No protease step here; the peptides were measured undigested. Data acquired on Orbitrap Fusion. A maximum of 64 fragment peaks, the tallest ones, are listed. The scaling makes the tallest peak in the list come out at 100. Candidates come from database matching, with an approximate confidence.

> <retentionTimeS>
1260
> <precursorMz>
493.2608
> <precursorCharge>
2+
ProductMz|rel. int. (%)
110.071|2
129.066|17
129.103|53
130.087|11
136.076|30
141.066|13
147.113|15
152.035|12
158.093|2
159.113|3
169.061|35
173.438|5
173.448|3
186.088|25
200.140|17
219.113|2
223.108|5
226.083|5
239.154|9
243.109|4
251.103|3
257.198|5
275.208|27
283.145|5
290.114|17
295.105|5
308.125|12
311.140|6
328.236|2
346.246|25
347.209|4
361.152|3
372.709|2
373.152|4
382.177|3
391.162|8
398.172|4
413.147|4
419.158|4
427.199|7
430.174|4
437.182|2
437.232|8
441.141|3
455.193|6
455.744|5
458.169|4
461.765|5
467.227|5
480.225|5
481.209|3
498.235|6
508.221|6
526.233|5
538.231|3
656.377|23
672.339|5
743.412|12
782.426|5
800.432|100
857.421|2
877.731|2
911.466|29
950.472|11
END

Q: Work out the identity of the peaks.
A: 129.103 y1-H2O; 130.087 y1-NH3; 136.076 immonium Y; 147.113 y1; 158.093 a2; 169.061 b2-NH3; 186.088 b2; 200.140 internal AK; 219.113 internal FA; 223.108 internal SY-CO; 226.083 b3-NH3; 243.109 b3; 251.103 internal SY; 257.198 y2-H2O; 275.208 y2; 283.145 internal YF-CO; 290.114 internal GSY-H2O; 308.125 internal GSY; 311.140 internal YF; 328.236 y3-H2O; 346.246 y3; 347.209 internal FAK; 382.177 internal YFA; 398.172 internal SYF; 455.193 internal GSYF; 455.744 y8-H2O++; 656.377 y5; 743.412 y6; 782.426 y7-H2O; 800.432 y7; 911.466 y8-NH3

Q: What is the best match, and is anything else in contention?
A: GQGSYFAKK (prob. 0.99)

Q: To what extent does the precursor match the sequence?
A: The deviation from the calculated m/z of 493.2587 is +4.2 ppm.

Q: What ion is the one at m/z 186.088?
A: Assignment for m/z 186.088: b2, i.e. the first 2 residues (GQ), charge 1+.